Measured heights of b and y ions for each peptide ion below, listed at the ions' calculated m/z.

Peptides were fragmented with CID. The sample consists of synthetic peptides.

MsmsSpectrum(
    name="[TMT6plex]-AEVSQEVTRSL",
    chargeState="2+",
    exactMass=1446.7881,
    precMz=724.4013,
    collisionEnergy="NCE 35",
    data={
    301.207: (18, "b_1"),
    375.235: (5, "y_3"),
    430.250: (59, "b_2"),
    476.283: (9, "y_4"),
    529.318: (39, "b_3"),
    575.351: (41, "y_5"),
    615.338: (100, "b_9++"),
    616.350: (34, "b_4"),
    658.854: (41, "b_10++"),
    704.394: (9, "y_6"),
    744.409: (18, "b_5"),
    832.452: (9, "y_7"),
    873.452: (80, "b_6"),
    919.484: (39, "y_8"),
    972.520: (41, "b_7"),
    1018.553: (43, "y_9"),
    1073.568: (14, "b_8"),
    1147.595: (25, "y_10")
}
)

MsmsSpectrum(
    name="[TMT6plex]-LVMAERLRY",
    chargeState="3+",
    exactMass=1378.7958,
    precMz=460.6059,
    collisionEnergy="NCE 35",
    data={
    182.081: (6, "y_1"),
    304.187: (68, "y_4++"),
    338.182: (8, "y_2"),
    343.254: (16, "b_1"),
    368.709: (4, "y_5++"),
    404.227: (2, "y_6++"),
    442.323: (100, "b_2"),
    451.266: (31, "y_3"),
    465.276: (22, "b_6++"),
    469.747: (4, "y_7++"),
    519.282: (17, "y_8++"),
    521.818: (16, "b_7++"),
    573.363: (60, "b_3"),
    607.367: (3, "y_4"),
    644.400: (31, "b_4"),
    773.443: (30, "b_5")
}
)

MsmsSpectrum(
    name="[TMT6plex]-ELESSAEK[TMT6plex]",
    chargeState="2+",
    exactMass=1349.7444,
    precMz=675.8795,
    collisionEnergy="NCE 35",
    data={
    332.197: (5, "y_4++"),
    359.213: (59, "b_1"),
    375.713: (3, "y_5++"),
    376.276: (63, "y_1"),
    472.297: (37, "b_2"),
    496.777: (2, "y_7++"),
    505.318: (19, "y_2"),
    576.355: (26, "y_3"),
    601.339: (100, "b_3"),
    663.387: (32, "y_4"),
    688.371: (23, "b_4"),
    750.419: (96, "y_5"),
    775.404: (19, "b_5"),
    846.441: (22, "b_6"),
    879.462: (47, "y_6"),
    975.483: (56, "b_7"),
    992.546: (64, "y_7")
}
)

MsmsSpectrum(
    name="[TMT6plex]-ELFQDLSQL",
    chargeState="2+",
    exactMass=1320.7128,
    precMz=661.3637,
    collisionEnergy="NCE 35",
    data={
    260.160: (12, "y_2"),
    347.193: (25, "y_3"),
    359.213: (3, "b_1"),
    460.277: (4, "y_4"),
    472.297: (7, "b_2"),
    575.304: (9, "y_5"),
    619.365: (16, "b_3"),
    703.362: (6, "y_6"),
    747.424: (22, "b_4"),
    850.430: (3, "y_7"),
    862.451: (47, "b_5"),
    963.515: (1, "y_8"),
    975.535: (100, "b_6"),
    1062.567: (46, "b_7"),
    1190.625: (3, "b_8")
}
)

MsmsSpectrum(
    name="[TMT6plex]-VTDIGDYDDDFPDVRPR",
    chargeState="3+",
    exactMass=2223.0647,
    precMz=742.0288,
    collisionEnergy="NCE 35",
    data={
    264.174: (80, "y_4++"),
    272.172: (11, "y_2"),
    321.688: (5, "y_5++"),
    329.239: (3, "b_1"),
    370.214: (11, "y_6++"),
    428.273: (5, "y_3"),
    430.286: (2, "b_2"),
    443.748: (100, "y_7++"),
    501.262: (23, "y_8++"),
    527.341: (21, "y_4"),
    545.313: (32, "b_3"),
    558.775: (30, "y_9++"),
    616.289: (2, "y_10++"),
    642.368: (5, "y_5"),
    658.397: (10, "b_4"),
    697.820: (61, "y_11++"),
    715.419: (32, "b_5"),
    755.334: (7, "y_12++"),
    783.845: (5, "y_13++"),
    830.446: (34, "b_6"),
    840.387: (48, "y_14++"),
    886.489: (6, "y_7"),
    897.900: (3, "y_15++"),
    948.424: (5, "y_16++"),
    976.957: (9, "b_15++"),
    993.509: (3, "b_7"),
    1001.516: (2, "y_8"),
    1025.484: (13, "b_16++"),
    1108.536: (15, "b_8"),
    1116.543: (1, "y_9"),
    1223.563: (13, "b_9"),
    1338.590: (44, "b_10"),
    1485.658: (4, "b_11"),
    1697.738: (26, "b_13")
}
)

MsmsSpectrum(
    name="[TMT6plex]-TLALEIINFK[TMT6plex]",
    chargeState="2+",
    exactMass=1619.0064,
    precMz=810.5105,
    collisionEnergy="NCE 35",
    data={
    331.218: (32, "b_1"),
    376.276: (61, "y_1"),
    444.302: (46, "b_2"),
    496.803: (2, "y_6++"),
    515.339: (75, "b_3"),
    523.344: (46, "y_2"),
    628.423: (62, "b_4"),
    637.387: (100, "y_3"),
    750.471: (73, "y_4"),
    757.466: (93, "b_5"),
    863.555: (59, "y_5"),
    870.550: (63, "b_6"),
    983.634: (39, "b_7"),
    992.598: (38, "y_6"),
    1097.677: (14, "b_8"),
    1105.682: (28, "y_7"),
    1176.719: (19, "y_8"),
    1244.745: (7, "b_9"),
    1289.803: (8, "y_9")
}
)

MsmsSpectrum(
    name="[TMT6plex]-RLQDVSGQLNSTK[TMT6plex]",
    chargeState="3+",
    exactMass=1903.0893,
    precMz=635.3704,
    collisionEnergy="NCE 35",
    data={
    193.639: (1, "b_1++"),
    314.211: (4, "b_3++"),
    371.724: (60, "b_4++"),
    376.276: (23, "y_1"),
    386.271: (3, "b_1"),
    396.245: (1, "y_5++"),
    421.258: (6, "b_5++"),
    464.774: (5, "b_6++"),
    477.323: (30, "y_2"),
    493.285: (8, "b_7++"),
    499.355: (2, "b_2"),
    557.314: (100, "b_8++"),
    564.355: (47, "y_3"),
    581.835: (1, "y_9++"),
    613.856: (67, "b_9++"),
    627.414: (2, "b_3"),
    670.878: (47, "b_10++"),
    678.398: (64, "y_4"),
    714.394: (18, "b_11++"),
    742.441: (10, "b_4"),
    764.918: (7, "b_12++"),
    791.482: (23, "y_5"),
    841.509: (6, "b_5"),
    919.541: (2, "y_6"),
    928.541: (5, "b_6"),
    976.562: (3, "y_7"),
    985.563: (6, "b_7"),
    1063.594: (5, "y_8"),
    1113.621: (15, "b_8"),
    1162.663: (14, "y_9"),
    1226.705: (5, "b_9")
}
)

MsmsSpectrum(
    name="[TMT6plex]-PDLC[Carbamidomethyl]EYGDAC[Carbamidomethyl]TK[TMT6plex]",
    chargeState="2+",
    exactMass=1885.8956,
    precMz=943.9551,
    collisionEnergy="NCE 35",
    data={
    376.276: (8, "y_1"),
    442.250: (47, "b_2"),
    477.323: (8, "y_2"),
    555.334: (11, "b_3"),
    637.354: (9, "y_3"),
    708.391: (100, "y_4"),
    715.365: (11, "b_4"),
    823.418: (7, "y_5"),
    844.407: (28, "b_5"),
    880.440: (29, "y_6"),
    1007.471: (17, "b_6"),
    1043.503: (28, "y_7"),
    1064.492: (7, "b_7"),
    1172.546: (12, "y_8"),
    1179.519: (92, "b_8"),
    1250.556: (8, "b_9"),
    1332.576: (18, "y_9"),
    1410.587: (6, "b_10"),
    1445.660: (35, "y_10"),
    1511.634: (4, "b_11"),
    1560.687: (2, "y_11")
}
)

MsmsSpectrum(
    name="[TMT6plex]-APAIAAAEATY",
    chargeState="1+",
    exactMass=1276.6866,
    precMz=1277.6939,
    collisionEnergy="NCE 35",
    data={
    398.260: (2, "b_2"),
    469.297: (12, "b_3"),
    554.246: (12, "y_5"),
    582.381: (37, "b_4"),
    625.283: (4, "y_6"),
    653.418: (46, "b_5"),
    696.320: (5, "y_7"),
    724.456: (51, "b_6"),
    795.493: (49, "b_7"),
    924.535: (100, "b_8"),
    977.494: (12, "y_10"),
    995.572: (87, "b_9"),
    1096.620: (68, "b_10")
}
)

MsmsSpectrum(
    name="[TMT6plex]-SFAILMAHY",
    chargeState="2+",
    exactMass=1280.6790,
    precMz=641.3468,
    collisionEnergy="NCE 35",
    data={
    317.202: (1, "b_1"),
    319.140: (30, "y_2"),
    390.177: (9, "y_3"),
    464.271: (1, "b_2"),
    483.249: (1, "y_8++"),
    521.218: (6, "y_4"),
    535.308: (7, "b_3"),
    550.810: (54, "b_8++"),
    634.302: (3, "y_5"),
    648.392: (14, "b_4"),
    747.386: (2, "y_6"),
    761.476: (35, "b_5"),
    892.516: (32, "b_6"),
    963.553: (100, "b_7"),
    965.491: (13, "y_8")
}
)

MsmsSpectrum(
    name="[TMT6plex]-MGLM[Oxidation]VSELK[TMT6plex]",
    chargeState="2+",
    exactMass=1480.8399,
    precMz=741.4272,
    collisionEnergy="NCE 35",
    data={
    361.211: (37, "b_1"),
    376.276: (59, "y_1"),
    418.232: (29, "b_2"),
    476.273: (1, "y_6++"),
    489.360: (100, "y_2"),
    531.316: (79, "b_3"),
    532.815: (2, "y_7++"),
    561.326: (2, "y_8++"),
    618.402: (27, "y_3"),
    678.352: (36, "b_4"),
    705.434: (89, "y_4"),
    777.420: (32, "b_5"),
    804.503: (62, "y_5"),
    864.452: (11, "b_6"),
    951.538: (34, "y_6"),
    993.495: (52, "b_7"),
    1064.622: (7, "y_7"),
    1106.579: (31, "b_8"),
    1121.644: (39, "y_8")
}
)

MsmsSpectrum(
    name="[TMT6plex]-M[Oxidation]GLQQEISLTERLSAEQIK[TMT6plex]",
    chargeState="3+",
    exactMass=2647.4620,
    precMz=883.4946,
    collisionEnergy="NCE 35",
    data={
    376.276: (46, "y_1"),
    377.206: (12, "b_1"),
    434.227: (5, "b_2"),
    489.360: (19, "y_2"),
    547.311: (9, "b_3"),
    587.361: (75, "y_8++"),
    617.418: (46, "y_3"),
    651.883: (9, "y_9++"),
    675.370: (12, "b_4"),
    702.406: (14, "y_10++"),
    746.461: (23, "y_4"),
    758.948: (11, "y_11++"),
    802.464: (30, "y_12++"),
    803.428: (11, "b_5"),
    816.435: (18, "b_12++"),
    817.498: (21, "y_5"),
    859.006: (35, "y_13++"),
    872.977: (9, "b_13++"),
    904.530: (28, "y_6"),
    916.493: (9, "b_14++"),
    923.528: (18, "y_14++"),
    932.471: (23, "b_6"),
    952.011: (12, "b_15++"),
    987.557: (30, "y_15++"),
    1016.533: (51, "b_16++"),
    1017.614: (33, "y_7"),
    1045.555: (19, "b_7"),
    1051.586: (26, "y_16++"),
    1080.562: (16, "b_17++"),
    1108.128: (11, "y_17++"),
    1132.587: (7, "b_8"),
    1137.104: (100, "b_18++"),
    1173.715: (5, "y_8"),
    1245.671: (72, "b_9"),
    1302.758: (4, "y_9"),
    1346.719: (2, "b_10"),
    1403.806: (2, "y_10"),
    1475.761: (11, "b_11"),
    1516.890: (2, "y_11"),
    1603.922: (2, "y_12")
}
)

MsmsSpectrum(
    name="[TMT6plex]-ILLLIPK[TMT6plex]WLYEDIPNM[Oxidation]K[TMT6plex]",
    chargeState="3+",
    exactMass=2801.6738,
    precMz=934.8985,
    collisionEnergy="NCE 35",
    data={
    343.254: (17, "b_1"),
    376.276: (11, "y_1"),
    456.338: (17, "b_2"),
    569.422: (17, "b_3"),
    625.454: (11, "b_7++"),
    682.506: (44, "b_4"),
    718.494: (11, "b_8++"),
    734.407: (50, "y_4"),
    775.036: (33, "b_9++"),
    777.397: (6, "y_10++"),
    795.591: (50, "b_5"),
    847.491: (39, "y_5"),
    856.568: (28, "b_10++"),
    892.643: (6, "b_6"),
    921.089: (17, "b_11++"),
    962.518: (11, "y_6"),
    978.602: (72, "b_12++"),
    1004.553: (44, "y_12++"),
    1035.144: (100, "b_13++"),
    1061.095: (22, "y_13++"),
    1091.560: (11, "y_7"),
    1117.637: (11, "y_14++"),
    1174.179: (11, "y_15++"),
    1214.210: (6, "b_16++"),
    1230.721: (39, "y_16++"),
    1254.624: (11, "y_8")
}
)

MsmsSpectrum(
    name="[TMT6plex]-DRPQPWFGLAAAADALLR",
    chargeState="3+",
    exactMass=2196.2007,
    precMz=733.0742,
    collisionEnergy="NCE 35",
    data={
    251.153: (1, "b_2++"),
    288.203: (1, "y_2"),
    329.698: (1, "y_6++"),
    345.197: (6, "b_1"),
    363.708: (4, "b_4++"),
    400.735: (1, "y_8++"),
    401.287: (2, "y_3"),
    412.235: (2, "b_5++"),
    472.324: (63, "y_4"),
    492.795: (1, "y_10++"),
    501.298: (3, "b_2"),
    505.274: (16, "b_6++"),
    521.306: (1, "y_11++"),
    578.809: (15, "b_7++"),
    587.351: (9, "y_5"),
    594.840: (2, "y_12++"),
    598.351: (6, "b_3"),
    607.319: (22, "b_8++"),
    658.388: (21, "y_6"),
    663.861: (61, "b_9++"),
    687.880: (7, "y_13++"),
    699.380: (42, "b_10++"),
    726.410: (7, "b_4"),
    729.425: (1, "y_7"),
    734.899: (7, "b_11++"),
    736.406: (3, "y_14++"),
    770.417: (16, "b_12++"),
    800.462: (32, "y_8"),
    805.936: (7, "b_13++"),
    823.462: (2, "b_5"),
    863.449: (100, "b_14++"),
    871.500: (30, "y_9"),
    898.968: (29, "b_15++"),
    927.013: (16, "y_17++"),
    955.510: (17, "b_16++"),
    984.584: (10, "y_10"),
    1009.542: (4, "b_6"),
    1012.052: (6, "b_17++"),
    1041.605: (16, "y_11"),
    1156.610: (2, "b_7"),
    1188.674: (7, "y_12"),
    1213.632: (5, "b_8"),
    1326.716: (2, "b_9"),
    1397.753: (1, "b_10"),
    1471.806: (2, "y_14")
}
)